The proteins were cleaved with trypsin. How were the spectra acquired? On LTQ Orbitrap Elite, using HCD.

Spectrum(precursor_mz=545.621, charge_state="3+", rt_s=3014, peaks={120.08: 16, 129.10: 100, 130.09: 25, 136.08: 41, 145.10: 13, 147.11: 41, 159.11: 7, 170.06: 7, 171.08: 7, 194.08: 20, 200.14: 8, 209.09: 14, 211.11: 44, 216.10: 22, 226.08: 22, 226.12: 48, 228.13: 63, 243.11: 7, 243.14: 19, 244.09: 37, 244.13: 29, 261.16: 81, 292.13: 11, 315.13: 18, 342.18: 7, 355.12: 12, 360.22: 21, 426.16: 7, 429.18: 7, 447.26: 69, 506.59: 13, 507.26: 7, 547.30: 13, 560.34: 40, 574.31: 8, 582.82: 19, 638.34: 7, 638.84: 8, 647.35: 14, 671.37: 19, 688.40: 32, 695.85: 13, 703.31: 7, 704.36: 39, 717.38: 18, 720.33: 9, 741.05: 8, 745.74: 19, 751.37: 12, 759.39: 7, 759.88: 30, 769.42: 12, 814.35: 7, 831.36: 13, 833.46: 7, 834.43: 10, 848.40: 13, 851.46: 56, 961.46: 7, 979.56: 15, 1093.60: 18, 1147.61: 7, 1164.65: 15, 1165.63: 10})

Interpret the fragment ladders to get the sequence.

The 3+ precursor at m/z 545.621 corresponds to a neutral mass of 1633.841 Da.

Starting from water plus a proton (19.018), the y series reads from the C-terminus:
y1 147.11: +128.09 = K
y2 261.16: +114.05 = N
y3 360.22: +99.06 = V
y4 447.26: +87.04 = S
y5 560.34: +113.08 = L/I
y6 688.40: +128.06 = Q
y7 851.46: +163.06 = Y
y8 979.56: +128.10 = K
y9 1093.60: +114.04 = N
y10 1164.65: +71.05 = A
Going from the last y ion to the whole peptide (MH+): 470.20 = a gap that this step does not resolve

Reading from the N-terminal end, the b series starts at a proton (1.007):
b2 228.13: +227.12 = a gap that may be A + R, or L/I + N, or Q + V (this step gives no order)
b3 342.18: +114.05 = N

Joining the ladders at b 342.18 and y 1164.65: 129.03 = E

Putting the steps together: [227.12]NEANKYQLSVNK. This is not a full sequence. L stands for leucine or isoleucine, which have the same mass.

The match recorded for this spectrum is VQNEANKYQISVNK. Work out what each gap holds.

227.12 Da is VQ, whose residues add up to 227.127.
Its calculated mass is 1633.842 Da, and the precursor gives 1633.841.

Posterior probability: 0.99
Peak labels: [(129.10, "y1-H2O"), (261.16, "y2"), (447.26, "y4"), (228.13, "b2"), (851.46, "y7"), (211.11, "b2-NH3"), (147.11, "y1"), (136.08, "immonium Y"), (560.34, "y5"), (704.36, "y12++"), (244.09, "int. NE"), (688.40, "y6"), (759.88, "y13-NH3++"), (244.13, "y2-NH3"), (130.09, "y1-NH3"), (216.10, "int. NE-CO"), (226.08, "int. NE-H2O"), (360.22, "y3"), (671.37, "y6-NH3"), (582.82, "y10++"), (243.14, "y2-H2O"), (315.13, "int. NEA"), (1093.60, "y9"), (1164.65, "y10"), (979.56, "y8"), (647.35, "y11++"), (695.85, "y12-NH3++"), (547.30, "y9++"), (292.13, "int. YQ"), (834.43, "y7-NH3"), (638.84, "y11-NH3++"), (200.14, "a2"), (574.31, "y10-NH3++"), (759.39, "y13-H2O++"), (429.18, "int. NEAN"), (243.11, "int. QN"), (833.46, "y7-H2O"), (638.34, "y11-H2O++"), (1147.61, "y10-NH3"), (342.18, "b3")]